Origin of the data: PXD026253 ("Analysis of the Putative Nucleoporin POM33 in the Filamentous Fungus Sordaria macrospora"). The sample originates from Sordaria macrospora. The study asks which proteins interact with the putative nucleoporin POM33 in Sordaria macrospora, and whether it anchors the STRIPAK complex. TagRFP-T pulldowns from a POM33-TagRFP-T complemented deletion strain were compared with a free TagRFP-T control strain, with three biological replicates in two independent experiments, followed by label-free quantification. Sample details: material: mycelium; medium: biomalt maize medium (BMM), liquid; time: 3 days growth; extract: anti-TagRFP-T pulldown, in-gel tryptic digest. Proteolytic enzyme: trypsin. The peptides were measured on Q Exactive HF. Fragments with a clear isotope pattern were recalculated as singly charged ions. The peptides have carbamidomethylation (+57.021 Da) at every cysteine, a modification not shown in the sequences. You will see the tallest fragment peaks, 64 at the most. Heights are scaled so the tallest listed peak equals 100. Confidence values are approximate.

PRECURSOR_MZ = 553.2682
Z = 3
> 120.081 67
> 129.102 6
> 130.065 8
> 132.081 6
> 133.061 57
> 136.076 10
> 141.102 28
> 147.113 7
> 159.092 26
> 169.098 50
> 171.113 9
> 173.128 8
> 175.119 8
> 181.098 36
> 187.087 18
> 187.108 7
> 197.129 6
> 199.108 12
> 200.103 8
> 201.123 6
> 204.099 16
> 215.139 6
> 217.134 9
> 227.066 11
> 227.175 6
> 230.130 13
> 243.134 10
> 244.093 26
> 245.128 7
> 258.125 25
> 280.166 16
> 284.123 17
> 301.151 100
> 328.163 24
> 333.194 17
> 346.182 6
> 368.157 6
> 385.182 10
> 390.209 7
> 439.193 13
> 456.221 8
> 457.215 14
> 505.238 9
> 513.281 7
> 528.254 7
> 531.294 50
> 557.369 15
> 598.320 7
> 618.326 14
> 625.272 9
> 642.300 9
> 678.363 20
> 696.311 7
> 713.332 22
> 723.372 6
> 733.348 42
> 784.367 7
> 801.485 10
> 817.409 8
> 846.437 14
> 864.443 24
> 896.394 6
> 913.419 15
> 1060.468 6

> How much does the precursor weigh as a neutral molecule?
1656.783 Da, found by subtracting 1.00728 from the m/z and multiplying the difference by 3.

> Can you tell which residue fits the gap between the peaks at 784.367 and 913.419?
Observed 129.052, residue mass 129.043, matched to glutamate (E).

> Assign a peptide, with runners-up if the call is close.
AWAQANAAEFPTVPAN (secure)

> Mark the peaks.
120.081 Imm-F | 133.061 y1 | 141.102 internal-PA-CO | 159.092 Imm-W | 169.098 internal-PA | 171.113 internal-PT-CO | 173.128 internal-TV-CO | 181.098 internal-PT-H2O | 197.129 internal-VP | 199.108 internal-PT | 200.103 internal-AQ | 201.123 internal-TV | 204.099 y2 | 217.134 internal-FP-CO | 230.130 a2 | 245.128 internal-FP | 258.125 b2 | 284.123 y3-NH3 | 301.151 y3 | 328.163 internal-ANAA | 385.182 internal-AQAN | 457.215 b4 | 528.254 b5 | 598.320 y6 | 625.272 b6-NH3 | 642.300 b6 | 696.311 b7-NH3 | 713.332 b7 | 784.367 b8 | 896.394 b9-NH3 | 913.419 b9 | 1060.468 b10

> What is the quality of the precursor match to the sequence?
Theoretical m/z = 553.2705, thus error = -4.1 ppm.

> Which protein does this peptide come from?
sphingolipid C(9)-methyltransferase (SMACR_02133, A0A8S8ZW78), residues 510 to 525.

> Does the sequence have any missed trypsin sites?
No, none.

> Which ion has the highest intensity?
The identity of the m/z 301.151 peak is y3: the last 3 residues (PAN), charge 1+.